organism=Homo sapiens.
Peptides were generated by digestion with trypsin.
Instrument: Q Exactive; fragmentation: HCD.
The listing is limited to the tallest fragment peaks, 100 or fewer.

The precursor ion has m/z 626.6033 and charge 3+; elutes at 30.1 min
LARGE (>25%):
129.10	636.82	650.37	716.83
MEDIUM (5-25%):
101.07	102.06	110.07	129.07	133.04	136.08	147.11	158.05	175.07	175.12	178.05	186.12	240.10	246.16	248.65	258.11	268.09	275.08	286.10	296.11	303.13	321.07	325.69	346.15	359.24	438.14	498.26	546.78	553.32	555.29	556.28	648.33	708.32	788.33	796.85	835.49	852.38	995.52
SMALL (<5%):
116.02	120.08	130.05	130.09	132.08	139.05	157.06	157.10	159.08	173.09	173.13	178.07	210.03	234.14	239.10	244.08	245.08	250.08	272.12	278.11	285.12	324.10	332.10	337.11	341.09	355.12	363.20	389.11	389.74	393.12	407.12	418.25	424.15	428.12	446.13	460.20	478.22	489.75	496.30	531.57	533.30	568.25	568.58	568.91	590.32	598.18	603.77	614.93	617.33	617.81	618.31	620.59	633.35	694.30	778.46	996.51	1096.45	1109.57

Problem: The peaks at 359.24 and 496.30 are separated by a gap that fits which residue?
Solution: Observed difference: 137.06. Matching residue: histidine (H). Residue mass: 137.06.

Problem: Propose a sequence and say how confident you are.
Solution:
1. [Formyl]-EQC[Carbamidomethyl]C[Carbamidomethyl]YNC[Carbamidomethyl]GKPGHLAR 0.90

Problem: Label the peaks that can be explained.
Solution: {"175.12": "y1", "246.16": "y2", "359.24": "y3", "496.30": "y4", "248.65": "y4^2+", "553.32": "y5", "650.37": "y6", "325.69": "y6^2+", "389.74": "y7^2+", "835.49": "y8", "418.25": "y8^2+", "995.52": "y9", "498.26": "y9^2+", "1109.57": "y10", "555.29": "y10^2+", "636.82": "y11^2+", "716.83": "y12^2+", "478.22": "y12^3+", "796.85": "y13^2+", "531.57": "y13^3+", "158.05": "b1", "286.10": "b2", "446.13": "b3", "633.35": "y6-17", "489.75": "y9-17^2+", "546.78": "y10-17^2+", "708.32": "y12-17^2+", "788.33": "y13-17^2+", "268.09": "b2-18", "428.12": "b3-18", "130.05": "a1", "258.11": "a2", "620.59": "precursor-18^3+", "186.12": "internal-GK", "275.08": "internal-NC[Carbamidomethyl]", "278.11": "internal-YN", "296.11": "internal-C[Carbamidomethyl]Y-28", "321.07": "internal-C[Carbamidomethyl]C[Carbamidomethyl]", "324.10": "internal-C[Carbamidomethyl]Y", "332.10": "internal-NC[Carbamidomethyl]G", "346.15": "internal-C[Carbamidomethyl]GK", "438.14": "internal-C[Carbamidomethyl]YN", "460.20": "internal-NC[Carbamidomethyl]GK", "598.18": "internal-C[Carbamidomethyl]C[Carbamidomethyl]YN", "101.07": "imm(Q)", "102.06": "imm(E)", "110.07": "imm(H)", "133.04": "imm(C(cam))", "136.08": "imm(Y)"}